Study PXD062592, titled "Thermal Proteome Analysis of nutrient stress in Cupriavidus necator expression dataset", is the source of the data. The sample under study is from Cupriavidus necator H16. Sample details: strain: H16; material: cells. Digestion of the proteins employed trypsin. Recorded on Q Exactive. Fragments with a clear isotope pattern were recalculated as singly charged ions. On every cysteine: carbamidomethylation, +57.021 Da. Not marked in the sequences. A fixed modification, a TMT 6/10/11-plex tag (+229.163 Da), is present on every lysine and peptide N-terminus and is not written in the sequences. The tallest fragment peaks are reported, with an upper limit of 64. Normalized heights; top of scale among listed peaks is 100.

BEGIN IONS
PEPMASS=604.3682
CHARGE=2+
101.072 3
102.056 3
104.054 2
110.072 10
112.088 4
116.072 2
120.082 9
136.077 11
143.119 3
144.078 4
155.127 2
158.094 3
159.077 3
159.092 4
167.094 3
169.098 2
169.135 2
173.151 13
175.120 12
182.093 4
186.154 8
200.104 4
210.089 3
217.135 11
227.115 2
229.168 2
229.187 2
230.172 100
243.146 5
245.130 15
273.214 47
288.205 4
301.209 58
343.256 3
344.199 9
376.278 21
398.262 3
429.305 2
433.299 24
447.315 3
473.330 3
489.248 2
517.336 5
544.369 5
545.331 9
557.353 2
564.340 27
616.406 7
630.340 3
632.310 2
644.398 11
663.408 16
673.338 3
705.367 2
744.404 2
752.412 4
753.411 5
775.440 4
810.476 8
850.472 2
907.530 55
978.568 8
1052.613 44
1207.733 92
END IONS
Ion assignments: 230.172 [tag ion]; 1207.733 [precursor]; 301.209 [b1]; 907.530 [y6]; 273.214 [a1]; 564.340 [y3]; 433.299 [y2]; 376.278 [y1]; 663.408 [y4]; 245.130 [internal PF]; 644.398 [b4]; 217.135 [internal PF-CO]; 120.082 [imm. F]; 344.199 [internal PFV]; 545.331 [b3]; 810.476 [y5]; 616.406 [a4]; 517.336 [a3]; 775.440 [b5]; 398.262 [b2]; 104.054 [imm. M]
Best match: APFVMGK
Assignment confidence: firm, 99%
Modified residues: only the fixed ones | Formula: C51[13C]8H96N10[15N]2O12S | Precursor error: +1.5 ppm | Explained intensity: 71% | Cleavages seen: 6 of 6 | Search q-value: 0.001 | Taxon: Cupriavidus necator | Order taken from the database: none